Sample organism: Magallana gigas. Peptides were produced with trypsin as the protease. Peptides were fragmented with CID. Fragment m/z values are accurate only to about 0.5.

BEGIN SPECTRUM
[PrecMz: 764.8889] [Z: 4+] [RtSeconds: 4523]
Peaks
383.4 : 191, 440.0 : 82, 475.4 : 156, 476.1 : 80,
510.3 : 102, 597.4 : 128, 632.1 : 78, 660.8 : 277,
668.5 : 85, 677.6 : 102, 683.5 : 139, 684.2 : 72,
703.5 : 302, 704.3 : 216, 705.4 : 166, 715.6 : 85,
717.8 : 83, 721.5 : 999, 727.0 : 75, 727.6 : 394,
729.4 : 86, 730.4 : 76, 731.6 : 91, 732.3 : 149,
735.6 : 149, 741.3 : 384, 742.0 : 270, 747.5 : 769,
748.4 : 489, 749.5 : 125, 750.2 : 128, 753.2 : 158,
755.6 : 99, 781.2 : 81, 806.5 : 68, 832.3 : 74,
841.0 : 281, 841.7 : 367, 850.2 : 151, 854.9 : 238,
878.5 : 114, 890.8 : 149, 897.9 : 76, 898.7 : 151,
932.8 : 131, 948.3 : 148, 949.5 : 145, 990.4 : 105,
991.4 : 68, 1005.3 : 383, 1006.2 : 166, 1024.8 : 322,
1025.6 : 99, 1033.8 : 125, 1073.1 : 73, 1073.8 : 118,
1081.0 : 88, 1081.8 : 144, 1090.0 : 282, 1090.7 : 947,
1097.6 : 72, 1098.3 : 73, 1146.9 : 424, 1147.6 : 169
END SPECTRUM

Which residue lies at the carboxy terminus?
R, that is, arginine.

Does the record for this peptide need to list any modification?
No modification to report.

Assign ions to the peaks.
y4 = 510.3, y5 = 597.4, y6 = 668.5, y12^2 = 632.1, b8^2 = 475.4, b12^2 = 731.6, b13^2 = 781.2, b14^2 = 854.9, b15^2 = 897.9, b17^2 = 990.4, b18^2 = 1033.8, y11-H2O = 1147.6, b18-H2O^2 = 1024.8, b6^2 or y7^2 = 383.4, b7^2 or y8^2 = 440.0, b6-H2O or y7-H2O = 747.5, y8 or b7 = 878.5, y20^2 or b19^2 = 1090.0, y21^2 or b20^2 = 1146.9

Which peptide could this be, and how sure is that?
DHQRVELAPWNDVFSPSSILPASFTSR
Certainty: confident, 99%

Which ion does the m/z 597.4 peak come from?
The peak at m/z 597.4 comes from y5, that is, the last 5 residues (SFTSR), charge 1+.